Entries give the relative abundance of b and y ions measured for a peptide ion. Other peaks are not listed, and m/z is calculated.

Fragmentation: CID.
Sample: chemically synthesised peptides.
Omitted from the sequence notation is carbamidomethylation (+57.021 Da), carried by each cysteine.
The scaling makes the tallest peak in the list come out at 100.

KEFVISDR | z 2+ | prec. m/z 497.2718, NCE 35
[175.119, 13] y1;[258.145, 9] b2;[290.146, 2] y2;[377.178, 20] y3;[405.213, 7] b3;[490.262, 35] y4;
[504.282, 5] b4;[589.330, 32] y5;[617.366, 7] b5;[736.399, 100] y6;[819.425, 15] b7;[865.441, 95] y7

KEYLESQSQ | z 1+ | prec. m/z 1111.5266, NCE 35
[362.167, 1] y3;[421.208, 4] b3;[449.199, 2] y4;[534.292, 11] b4;[578.242, 4] y5;[663.335, 51] b5;
[691.326, 10] y6;[750.367, 29] b6;[854.389, 18] y7;[878.425, 83] b7;[965.457, 100] b8;[983.432, 12] y8

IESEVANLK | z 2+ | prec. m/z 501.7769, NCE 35
[243.134, 39] b2;[260.197, 2] y2;[330.166, 3] b3;[374.240, 7] y3;[445.277, 14] y4;[459.209, 3] b4;
[544.345, 9] y5;[558.277, 3] b5;[629.314, 2] b6;[673.388, 6] y6;[743.357, 3] b7;[760.420, 100] y7;
[889.463, 6] y8

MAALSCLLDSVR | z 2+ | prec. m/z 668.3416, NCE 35
[203.085, 3] b2;[274.122, 30] b3;[361.219, 21] y3;[387.206, 11] b4;[474.238, 7] b5;[475.242, 5] y8++;
[476.246, 49] y4;[567.303, 18] y10++;[589.330, 27] y5;[602.821, 5] y11++;[634.269, 5] b6;[702.414, 19] y6;
[747.353, 12] b7;[860.437, 24] b8;[862.445, 42] y7;[949.477, 100] y8;[975.464, 15] b9;[1062.496, 26] b10;
[1133.598, 15] y10;[1161.564, 4] b11;[1204.635, 2] y11

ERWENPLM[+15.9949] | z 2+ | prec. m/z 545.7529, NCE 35
[166.053, 23] y1;[279.137, 3] y2;[286.151, 3] b2;[358.162, 3] b5++;[376.190, 100] y3;[406.688, 13] b6++;
[463.230, 16] b7++;[472.230, 6] b3;[481.232, 4] y7++;[490.233, 17] y4;[601.273, 14] b4;[715.316, 85] b5;
[805.355, 4] y6;[812.369, 3] b6;[925.453, 77] b7

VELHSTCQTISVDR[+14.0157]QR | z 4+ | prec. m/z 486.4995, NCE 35
[175.119, 3] y1;[196.779, 1] y4+++;[229.118, 15] b2;[229.801, 2] y5+++;[237.151, 6] y3++;[240.134, 2] b4++;
[258.812, 1] y6+++;[283.650, 2] b5++;[294.664, 1] y4++;[296.507, 3] y7+++;[303.178, 1] y2;[330.189, 3] y8+++;
[334.174, 2] b6++;[342.202, 2] b3;[344.198, 3] y5++;[372.876, 6] y9+++;[387.714, 32] y6++;[414.189, 9] b7++;
[426.219, 7] y10+++;[444.257, 41] y7++;[459.902, 7] y11+++;[473.294, 20] y3;[478.219, 98] b8++;[479.261, 7] b4;
[494.780, 42] y8++;[528.743, 16] b9++;[534.599, 14] y13+++;[547.607, 3] b14+++;[558.810, 32] y9++;[566.293, 63] b5;
[572.293, 100] y14+++;[585.285, 4] b10++;[588.321, 1] y4;[590.293, 4] b15+++;[615.307, 51] y15+++;[628.801, 3] b11++;
[638.825, 9] y10++;[667.341, 4] b6;[678.335, 3] b12++;[687.390, 3] y5;[689.349, 3] y11++;[732.865, 11] y12++;
[735.848, 2] b13++;[827.372, 3] b7;[857.936, 1] y14++;[955.430, 2] b8

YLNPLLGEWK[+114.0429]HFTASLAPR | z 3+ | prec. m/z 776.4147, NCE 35
[272.172, 3] y2;[277.155, 9] b2;[307.685, 1] y6++;[343.209, 6] y3;[391.198, 16] b3;[456.293, 5] y4;
[488.250, 2] b4;[500.272, 6] y9++;[543.325, 12] y5;[601.334, 6] b5;[614.362, 23] y6;[621.341, 7] y10++;
[714.419, 29] b6;[715.410, 26] y7;[733.383, 9] b11++;[778.902, 1] y12++;[806.917, 45] b12++;[857.441, 9] b13++;
[862.478, 12] y8;[863.955, 27] y14++;[892.960, 6] b14++;[900.483, 7] b8;[920.497, 9] y15++;[936.476, 3] b15++;
[969.023, 100] y16++;[993.018, 5] b16++;[999.537, 8] y9;[1026.045, 3] y17++;[1028.536, 5] b17++;[1077.062, 1] b18++;
[1082.587, 5] y18++;[1086.562, 2] b9

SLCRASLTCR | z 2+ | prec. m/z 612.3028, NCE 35
[175.119, 8] y1;[201.123, 8] b2;[318.660, 22] y5++;[335.150, 15] y2;[361.154, 10] b3;[432.229, 15] y7++;
[436.197, 30] y3;[445.232, 5] b8++;[512.245, 22] y8++;[517.255, 38] b4;[525.247, 8] b9++;[549.281, 27] y4;
[568.787, 10] y9++;[588.292, 80] b5;[636.313, 55] y5;[675.324, 22] b6;[707.350, 100] y6;[788.408, 45] b7;
[889.456, 35] b8;[1049.487, 35] b9

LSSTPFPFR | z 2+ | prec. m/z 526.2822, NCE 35
[175.119, 3] y1;[201.123, 10] b2;[288.155, 2] b3;[322.187, 2] y2;[332.184, 10] y5++;[382.708, 2] y6++;
[389.203, 24] b4;[419.240, 9] y3;[426.224, 4] y7++;[469.740, 3] y8++;[486.256, 4] b5;[566.309, 3] y4;
[633.324, 3] b6;[663.361, 100] y5;[730.377, 5] b7;[764.409, 4] y6;[851.441, 21] y7;[877.445, 4] b8;
[938.473, 4] y8

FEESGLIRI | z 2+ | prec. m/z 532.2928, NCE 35
[277.118, 59] b2;[288.203, 24] y2;[394.237, 1] y7++;[401.287, 29] y3;[406.161, 18] b3;[458.759, 4] y8++;
[466.745, 64] b8++;[493.193, 11] b4;[514.371, 28] y4;[550.214, 2] b5;[571.393, 28] y5;[658.425, 46] y6;
[663.298, 8] b6;[776.383, 9] b7;[787.467, 100] y7;[916.510, 5] y8;[932.484, 7] b8

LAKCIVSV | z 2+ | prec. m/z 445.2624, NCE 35
[185.128, 10] b2;[205.118, 63] y2;[304.187, 8] y3;[313.223, 2] b3;[343.207, 5] b6++;[386.723, 26] b7++;
[417.271, 3] y4;[473.254, 2] b4;[577.301, 5] y5;[586.338, 17] b5;[685.407, 100] b6;[705.396, 30] y6;
[772.439, 17] b7;[776.433, 6] y7

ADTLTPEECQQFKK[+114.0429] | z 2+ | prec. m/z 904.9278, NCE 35
[261.156, 3] y1;[288.119, 4] b3;[389.251, 8] y2;[401.203, 2] b4;[502.251, 13] b5;[536.319, 7] y3;
[654.306, 35] y9++;[664.378, 2] y4;[704.830, 25] y10++;[728.346, 1] b7;[761.372, 5] y11++;[774.854, 2] b13++;
[792.436, 2] y5;[811.896, 21] y12++;[857.389, 2] b8;[869.409, 2] y13++;[952.467, 8] y6;[1017.419, 1] b9;
[1081.510, 6] y7;[1145.478, 1] b10;[1210.552, 2] y8;[1273.536, 4] b11;[1307.605, 100] y9;[1408.653, 13] y10;
[1420.605, 6] b12;[1548.700, 5] b13

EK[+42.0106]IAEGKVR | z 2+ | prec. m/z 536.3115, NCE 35
[175.119, 6] y1;[274.187, 11] y2;[300.155, 24] b2;[330.195, 4] y6++;[386.737, 15] y7++;[399.721, 2] b7++;
[402.282, 6] y3;[413.239, 16] b3;[459.304, 51] y4;[471.790, 31] y8++;[484.277, 6] b4;[588.346, 28] y5;
[613.319, 6] b5;[659.383, 100] y6;[670.341, 2] b6;[772.468, 74] y7;[798.436, 3] b7;[897.504, 8] b8;
[942.573, 15] y8